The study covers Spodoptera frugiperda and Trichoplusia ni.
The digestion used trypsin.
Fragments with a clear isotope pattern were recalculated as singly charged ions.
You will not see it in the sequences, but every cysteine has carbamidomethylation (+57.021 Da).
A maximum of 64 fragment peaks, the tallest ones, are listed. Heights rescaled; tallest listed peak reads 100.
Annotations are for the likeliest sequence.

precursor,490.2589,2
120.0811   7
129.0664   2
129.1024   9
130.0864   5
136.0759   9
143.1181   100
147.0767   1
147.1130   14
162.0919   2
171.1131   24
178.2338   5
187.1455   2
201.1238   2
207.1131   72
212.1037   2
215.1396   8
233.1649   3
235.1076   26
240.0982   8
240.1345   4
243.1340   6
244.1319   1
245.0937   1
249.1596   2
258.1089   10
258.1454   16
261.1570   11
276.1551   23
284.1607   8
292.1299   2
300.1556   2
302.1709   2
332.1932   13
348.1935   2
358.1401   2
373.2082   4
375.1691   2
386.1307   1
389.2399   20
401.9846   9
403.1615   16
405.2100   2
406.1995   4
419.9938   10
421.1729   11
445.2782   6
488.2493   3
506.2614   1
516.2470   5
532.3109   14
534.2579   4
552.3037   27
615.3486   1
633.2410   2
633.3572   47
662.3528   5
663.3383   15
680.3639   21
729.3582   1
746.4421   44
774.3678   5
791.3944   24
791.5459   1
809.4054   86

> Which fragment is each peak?
a2 143.1181
y6 809.4054
y4 552.3037
b2 171.1131
y6-H2O 791.3944
y2 276.1551
y5 680.3639
y3 389.2399
internal EQY-H2O 403.1615
y2-H2O 258.1454
y5-NH3 663.3383
y1 147.1130
internal EQY 421.1729
internal EQ 258.1089
imm Y 136.0759
y1-H2O 129.1024
internal EQ-H2O 240.0982
internal LE-CO 215.1396
internal LE 243.1340
y5-H2O 662.3528
y1-NH3 130.0864
internal LEQY 534.2579
internal YLE 406.1995
b3 300.1556
internal QY 292.1299
y6^2+ 405.2100

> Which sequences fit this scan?
#1 GLEQYLEK: secure

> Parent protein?
Sorting nexin-27 isoform X1 (LOC118274146, A0A9R0DBY5, Spodoptera frugiperda), residues 241 to 248; it is shared, with other genes numbering 2.

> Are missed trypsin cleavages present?
Zero missed sites.